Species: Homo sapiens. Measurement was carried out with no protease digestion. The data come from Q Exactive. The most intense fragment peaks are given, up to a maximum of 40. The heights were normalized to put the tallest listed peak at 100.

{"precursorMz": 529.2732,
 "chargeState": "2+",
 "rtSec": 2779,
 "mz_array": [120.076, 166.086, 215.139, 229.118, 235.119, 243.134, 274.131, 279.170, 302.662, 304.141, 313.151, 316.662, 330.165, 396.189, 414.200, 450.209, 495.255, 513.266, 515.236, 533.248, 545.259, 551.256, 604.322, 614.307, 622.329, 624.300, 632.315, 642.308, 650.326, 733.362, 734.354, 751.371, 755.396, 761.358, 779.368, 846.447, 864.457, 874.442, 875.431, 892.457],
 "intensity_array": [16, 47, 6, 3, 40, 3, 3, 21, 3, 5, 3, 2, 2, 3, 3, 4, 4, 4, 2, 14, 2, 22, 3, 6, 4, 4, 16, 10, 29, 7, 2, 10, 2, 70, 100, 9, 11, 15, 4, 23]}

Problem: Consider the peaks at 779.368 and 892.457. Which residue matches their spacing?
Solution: Measured gap 113.089 versus residue mass 113.084: a match to leucine or isoleucine (L/I).

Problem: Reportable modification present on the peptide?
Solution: No.

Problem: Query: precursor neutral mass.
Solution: Take the m/z, subtract 1.00728, multiply what remains by 2, and you get 1056.532 Da.

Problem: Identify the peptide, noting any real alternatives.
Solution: HPSQTVELF
P(correct): 99%
Could also be: nothing close

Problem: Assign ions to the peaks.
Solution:
166.086 → y1 +F
279.170 → y2 +L
235.119 → b2 +HP
450.209 → b4 +SQ
551.256 → b5 +T
650.326 → b6 +V
779.368 → b7 +E
892.457 → b8 +L
304.141 → b3-18
533.248 → b5-18
632.315 → b6-18
316.662 → b6-18^2
761.358 → b7-18
874.442 → b8-18
875.431 → b8-17
622.329 → a6
751.371 → a7
864.457 → a8
215.139 → internal-EL-28
229.118 → internal-VE
243.134 → internal-EL
313.151 → internal-PSQ
330.165 → internal-TVE
414.200 → internal-PSQT
513.266 → internal-PSQTV
642.308 → internal-PSQTVE

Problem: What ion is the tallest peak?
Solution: m/z 779.368, ion b7, the first 7 residues (HPSQTVE), charge 1+.

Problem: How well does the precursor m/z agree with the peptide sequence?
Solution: The error is +7.4 ppm relative to the theoretical m/z of 529.2693.

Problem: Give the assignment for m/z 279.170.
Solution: Ion: y2. m/z: 279.170. Corresponds to the last 2 residues (LF), charge 1+.

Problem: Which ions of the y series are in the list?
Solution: y1 and y2.